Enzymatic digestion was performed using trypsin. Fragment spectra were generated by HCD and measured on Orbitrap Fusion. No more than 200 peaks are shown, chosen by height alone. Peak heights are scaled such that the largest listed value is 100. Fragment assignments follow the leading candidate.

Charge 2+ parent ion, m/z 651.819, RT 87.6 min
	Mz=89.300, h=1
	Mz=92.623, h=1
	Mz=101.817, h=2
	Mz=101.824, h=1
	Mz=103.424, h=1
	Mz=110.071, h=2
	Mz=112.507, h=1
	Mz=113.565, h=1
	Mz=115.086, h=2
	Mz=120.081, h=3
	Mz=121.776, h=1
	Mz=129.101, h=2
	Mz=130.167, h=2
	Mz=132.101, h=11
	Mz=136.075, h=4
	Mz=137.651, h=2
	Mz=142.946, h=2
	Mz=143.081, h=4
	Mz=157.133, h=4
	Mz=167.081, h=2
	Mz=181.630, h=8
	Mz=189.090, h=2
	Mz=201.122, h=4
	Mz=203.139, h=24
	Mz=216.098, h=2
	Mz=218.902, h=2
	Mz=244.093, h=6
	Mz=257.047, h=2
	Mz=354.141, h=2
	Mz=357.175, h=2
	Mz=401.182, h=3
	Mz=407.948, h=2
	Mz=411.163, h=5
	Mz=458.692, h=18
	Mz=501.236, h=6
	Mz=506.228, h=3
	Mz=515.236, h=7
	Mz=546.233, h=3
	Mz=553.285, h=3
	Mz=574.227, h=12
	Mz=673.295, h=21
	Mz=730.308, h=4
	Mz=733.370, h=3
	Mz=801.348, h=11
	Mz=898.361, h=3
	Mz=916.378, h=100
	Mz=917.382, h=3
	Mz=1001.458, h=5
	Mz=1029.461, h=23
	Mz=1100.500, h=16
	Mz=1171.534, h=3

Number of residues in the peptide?
13 residues in total.

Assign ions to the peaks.
mz,ion
110.071,immonium H
115.086,int AA-CO
132.101,y1
136.075,immonium Y
143.081,int AA
189.090,a2
203.139,y2
244.093,int GAD
354.141,b3
357.175,int GADL
401.182,b8(2+)
411.163,b4
458.692,b9(2+)
506.228,b10-H2O(2+)
515.236,b10(2+)
546.233,a5
574.227,b5
673.295,b6
730.308,b7
801.348,b8
898.361,b9-H2O
916.378,b9
917.382,b9+i
1029.461,b10
1100.500,b11
1171.534,b12

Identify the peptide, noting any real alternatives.
DTHGYVGADLAAL (99%)

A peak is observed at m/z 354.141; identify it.
Assignment for m/z 354.141: b3, i.e. the first 3 residues (DTH), charge 1+.